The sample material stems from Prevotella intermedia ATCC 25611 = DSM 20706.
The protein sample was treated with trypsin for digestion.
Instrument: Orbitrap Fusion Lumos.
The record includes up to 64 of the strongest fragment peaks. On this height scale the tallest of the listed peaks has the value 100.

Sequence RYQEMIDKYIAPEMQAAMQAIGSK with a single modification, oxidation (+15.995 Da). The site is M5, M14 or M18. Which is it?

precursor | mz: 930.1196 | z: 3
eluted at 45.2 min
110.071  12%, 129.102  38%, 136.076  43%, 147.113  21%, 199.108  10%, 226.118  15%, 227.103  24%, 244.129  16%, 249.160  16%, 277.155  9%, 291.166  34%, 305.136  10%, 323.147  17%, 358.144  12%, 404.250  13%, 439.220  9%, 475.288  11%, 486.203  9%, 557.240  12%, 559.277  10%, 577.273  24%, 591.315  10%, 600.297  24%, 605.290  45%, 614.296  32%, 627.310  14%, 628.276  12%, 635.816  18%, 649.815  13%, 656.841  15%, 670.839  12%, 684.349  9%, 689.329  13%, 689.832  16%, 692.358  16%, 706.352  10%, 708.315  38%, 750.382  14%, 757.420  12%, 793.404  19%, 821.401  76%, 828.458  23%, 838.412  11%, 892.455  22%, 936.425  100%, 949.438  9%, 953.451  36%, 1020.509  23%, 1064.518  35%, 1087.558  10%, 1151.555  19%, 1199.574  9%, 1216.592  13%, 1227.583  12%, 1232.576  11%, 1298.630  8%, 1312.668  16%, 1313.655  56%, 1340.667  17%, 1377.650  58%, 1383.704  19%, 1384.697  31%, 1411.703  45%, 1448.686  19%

The modified residue is M18: RYQEMIDKYIAPEMQAAM(ox)QAIGSK. A modification at M18 accounts for y7 at 750.382, y9 at 892.455 and y10 at 1020.509, whereas one at M14 does not. The observation of b6 at 821.401, b7 at 936.425 and y13 at 1377.650 is consistent with M18 and inconsistent with M5.

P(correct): 99%
Annotation:
- 936.43: b7
- 821.40: b6
- 1377.65: y13
- 1313.66: y13-64
- 605.29: b9-18(2+)
- 1411.70: b11
- 136.08: Imm-Y
- 708.32: b5
- 129.10: y1-18
- 1064.52: b8
- 291.17: y3
- 614.30: b9(2+)
- 1384.70: y14-64
- 577.27: b4
- 227.10: int. PE
- 1020.51: y10
- 828.46: y9-64
- 892.46: y9
- 147.11: y1
- 1151.56: y11
- 793.40: a6
- 1448.69: y14
- 1383.70: a11
- 1340.67: b10
- 689.83: y13(2+)+i
- 249.16: int. YI-28
- 244.13: int. DK
- 1312.67: a10
- 750.38: y7
- 404.25: y4
- 1216.59: y12-64
- 689.33: y13(2+)
- 557.24: int. PEMQA
- 757.42: y8-64
- 628.28: int. PEMQAA
- 358.14: int. PEM
- 1227.58: b9
- 670.84: b10(2+)
- 475.29: y5
- 1087.56: y11-64
- 706.35: b11(2+)
- 199.11: int. PE-28
- 486.20: int. PEMQ
- 277.16: int. YI